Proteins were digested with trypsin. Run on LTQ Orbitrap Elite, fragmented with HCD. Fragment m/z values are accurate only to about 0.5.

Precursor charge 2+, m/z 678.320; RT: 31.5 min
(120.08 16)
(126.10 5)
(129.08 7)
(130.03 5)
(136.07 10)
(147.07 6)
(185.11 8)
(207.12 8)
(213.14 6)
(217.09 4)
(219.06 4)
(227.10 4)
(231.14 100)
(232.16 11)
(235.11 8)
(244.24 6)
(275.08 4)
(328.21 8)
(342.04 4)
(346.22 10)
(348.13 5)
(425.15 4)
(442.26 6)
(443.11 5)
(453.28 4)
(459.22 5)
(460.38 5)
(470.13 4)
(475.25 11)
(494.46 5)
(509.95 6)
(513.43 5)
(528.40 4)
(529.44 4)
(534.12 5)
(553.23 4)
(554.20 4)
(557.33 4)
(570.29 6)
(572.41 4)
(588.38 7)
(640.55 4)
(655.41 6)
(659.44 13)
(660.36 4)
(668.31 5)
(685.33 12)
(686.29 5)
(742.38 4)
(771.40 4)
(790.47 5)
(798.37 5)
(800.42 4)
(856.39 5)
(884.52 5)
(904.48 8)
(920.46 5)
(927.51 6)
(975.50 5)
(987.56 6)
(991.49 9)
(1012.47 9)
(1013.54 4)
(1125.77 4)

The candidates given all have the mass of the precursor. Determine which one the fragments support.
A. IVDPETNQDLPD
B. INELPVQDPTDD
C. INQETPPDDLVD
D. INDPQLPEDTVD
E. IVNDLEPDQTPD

Candidate A: IVDPETNQDLPD.

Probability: 0.99
Annotated peaks:
- a2, 185.11
- y2, 231.14
- b3, 328.21
- b4, 425.15
- y4, 459.22
- b5, 554.20
- y5-NH3, 570.29
- b6, 655.41
- b9, 1012.47
- b9 13C, 1013.54